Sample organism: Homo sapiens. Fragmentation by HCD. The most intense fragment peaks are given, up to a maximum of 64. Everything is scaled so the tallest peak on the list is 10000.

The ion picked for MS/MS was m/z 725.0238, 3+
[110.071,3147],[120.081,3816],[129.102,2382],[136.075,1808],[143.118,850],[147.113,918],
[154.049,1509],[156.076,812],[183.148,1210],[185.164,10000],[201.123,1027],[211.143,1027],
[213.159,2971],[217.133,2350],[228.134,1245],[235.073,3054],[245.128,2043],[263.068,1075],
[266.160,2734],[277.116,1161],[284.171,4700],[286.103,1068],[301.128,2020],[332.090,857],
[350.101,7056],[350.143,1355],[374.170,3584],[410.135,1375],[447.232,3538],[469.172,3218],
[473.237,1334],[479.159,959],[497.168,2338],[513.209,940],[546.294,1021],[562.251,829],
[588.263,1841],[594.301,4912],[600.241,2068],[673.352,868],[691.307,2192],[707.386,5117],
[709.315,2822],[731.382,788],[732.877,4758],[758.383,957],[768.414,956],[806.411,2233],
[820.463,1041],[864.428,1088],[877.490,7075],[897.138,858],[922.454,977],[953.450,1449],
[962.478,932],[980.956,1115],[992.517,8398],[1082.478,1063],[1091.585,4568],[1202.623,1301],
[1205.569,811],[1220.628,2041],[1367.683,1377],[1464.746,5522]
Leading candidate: VLSM(ox)DFPFEVDGLLFYHK
Confidence in the match: 99%
Other candidates: none
Calculated monoisotopic mass: 2172.0602 Da | Mass error: -4.9 ppm | Cleavages seen: 13 of 17 | Protein: Snurportin-1 (SNUPN, O95149) | Protein positions: 245-262
Peak annotations:
[110.071,3147] (Imm-H),[120.081,3816] (Imm-F),[129.102,2382] (y1-H2O),[136.075,1808] (Imm-Y),[143.118,850] (unknown),[147.113,918] (y1),
[154.049,1509] (unknown),[156.076,812] (unknown),[183.148,1210] (unknown),[185.164,10000] (a2),[201.123,1027] (int. LS),[211.143,1027] (unknown),
[213.159,2971] (b2),[217.133,2350] (int. FP-CO),[228.134,1245] (unknown),[235.073,3054] (int. SM(ox)),[245.128,2043] (int. FP),[263.068,1075] (int. M(ox)D),
[266.160,2734] (y2-H2O),[277.116,1161] (int. FE),[284.171,4700] (y2),[286.103,1068] (unknown),[301.128,2020] (int. YH),[332.090,857] (int. SM(ox)D-H2O),
[350.101,7056] (int. SM(ox)D),[350.143,1355] (unknown),[374.170,3584] (int. PFE),[410.135,1375] (int. M(ox)DF),[447.232,3538] (unknown),[469.172,3218] (unknown),
[473.237,1334] (int. PFEV),[479.159,959] (unknown),[497.168,2338] (int. SM(ox)DF),[513.209,940] (unknown),[546.294,1021] (y9 2+),[562.251,829] (b5),
[588.263,1841] (int. PFEVD),[594.301,4912] (y4),[600.241,2068] (unknown),[673.352,868] (unknown),[691.307,2192] (b6-H2O),[707.386,5117] (y5),
[709.315,2822] (b6),[731.382,788] (unknown),[732.877,4758] (y12 2+),[758.383,957] (unknown),[768.414,956] (unknown),[806.411,2233] (y13 2+),
[820.463,1041] (y6),[864.428,1088] (unknown),[877.490,7075] (y7),[897.138,858] (unknown),[922.454,977] (unknown),[953.450,1449] (unknown),
[962.478,932] (unknown),[980.956,1115] (y16 2+),[992.517,8398] (y8),[1082.478,1063] (b9),[1091.585,4568] (y9),[1202.623,1301] (y10-H2O),
[1205.569,811] (unknown),[1220.628,2041] (y10),[1367.683,1377] (y11),[1464.746,5522] (y12)